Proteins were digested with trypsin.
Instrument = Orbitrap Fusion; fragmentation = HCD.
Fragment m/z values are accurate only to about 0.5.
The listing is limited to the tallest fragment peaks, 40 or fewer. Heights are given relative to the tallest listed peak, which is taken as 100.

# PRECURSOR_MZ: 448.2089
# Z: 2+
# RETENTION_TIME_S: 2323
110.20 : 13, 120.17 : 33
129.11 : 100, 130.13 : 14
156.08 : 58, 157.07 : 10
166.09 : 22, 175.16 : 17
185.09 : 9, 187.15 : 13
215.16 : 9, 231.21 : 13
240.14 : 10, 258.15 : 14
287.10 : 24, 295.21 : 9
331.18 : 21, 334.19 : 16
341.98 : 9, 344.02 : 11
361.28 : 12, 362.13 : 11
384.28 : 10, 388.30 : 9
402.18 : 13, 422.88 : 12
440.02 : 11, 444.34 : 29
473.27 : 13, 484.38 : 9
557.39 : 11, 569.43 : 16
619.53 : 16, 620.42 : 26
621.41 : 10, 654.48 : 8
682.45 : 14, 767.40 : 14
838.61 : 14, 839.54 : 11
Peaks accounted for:
156.08 → y1
287.10 → y2
402.18 → y3
473.27 → y4
620.42 → y5
767.40 → y6
258.15 → b2-H2O
110.20 → immonium H
120.17 → immonium F
621.41 → y5 M+1
Putative peptide: KFFADMH (99%)
Mods: none; Chemical formula: C42H58N10O10S; Calculated mass: 894.4058 Da; Precursor error: -2.9 ppm; Explained intensity: 31%; Precursor neutral mass: 894.403 Da; Peptide ends: one end was not made by the enzyme; Order taken from the database: none